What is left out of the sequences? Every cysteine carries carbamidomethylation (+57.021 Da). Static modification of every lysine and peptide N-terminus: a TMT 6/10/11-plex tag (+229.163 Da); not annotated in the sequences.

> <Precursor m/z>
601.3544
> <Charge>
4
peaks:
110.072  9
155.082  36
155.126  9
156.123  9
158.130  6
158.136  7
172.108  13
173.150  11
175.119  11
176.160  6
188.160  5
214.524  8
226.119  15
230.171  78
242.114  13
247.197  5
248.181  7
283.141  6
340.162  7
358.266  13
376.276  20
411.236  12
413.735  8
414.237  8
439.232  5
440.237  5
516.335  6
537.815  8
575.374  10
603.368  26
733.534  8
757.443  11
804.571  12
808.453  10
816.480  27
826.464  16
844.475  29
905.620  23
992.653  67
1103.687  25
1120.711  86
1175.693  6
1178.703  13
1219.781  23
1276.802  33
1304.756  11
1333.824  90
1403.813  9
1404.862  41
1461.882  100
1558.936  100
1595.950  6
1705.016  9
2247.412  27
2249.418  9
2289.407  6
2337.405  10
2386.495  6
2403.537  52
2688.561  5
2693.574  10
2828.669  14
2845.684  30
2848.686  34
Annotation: y1 +K (376.28); y4 +FFS (757.44); y5 +S (844.48); b11 (1461.88); b12 +P (1558.94); y1-H2O (358.27); y5-H2O (826.46); y5-H2O(2+) (413.74); y5-NH3(2+) (414.24); imm H (110.07); tag ion (230.17)
Candidate: NHGLDLRLVTIPSFFSK (prob. 0.90)
Mods: only the fixed ones
Elemental formula: C106[13C]8H182N26[15N]2O28
Error: -0.1 ppm
Bonds covered: 4 of 16
From protein: Short-wave-sensitive opsin 1 (OPN1SW, P03999)
Residues: 274-290
Taxon: Homo sapiens
Neutral mass: 2401.388 Da
Residues the ladder does not order: N1-I11, F14-S16

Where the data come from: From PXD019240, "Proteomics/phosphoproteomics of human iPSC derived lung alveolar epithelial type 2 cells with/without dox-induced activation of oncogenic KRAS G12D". The origin of the sample is Homo sapiens. Sample details: strain: iPSC line with NKX2-1 GFP and SFTPC tdTomato reporters; material: iPSC-derived alveolar epithelial type 2 cells; genotype: doxycycline-inducible KRAS G12D in AAVS1; extract: whole proteome; tmt mix: doxycycline vs vehicle. Digestion enzyme: trypsin. Acquisition instrument: Q Exactive HF-X. Note that fragments of known charge are reported as if singly charged.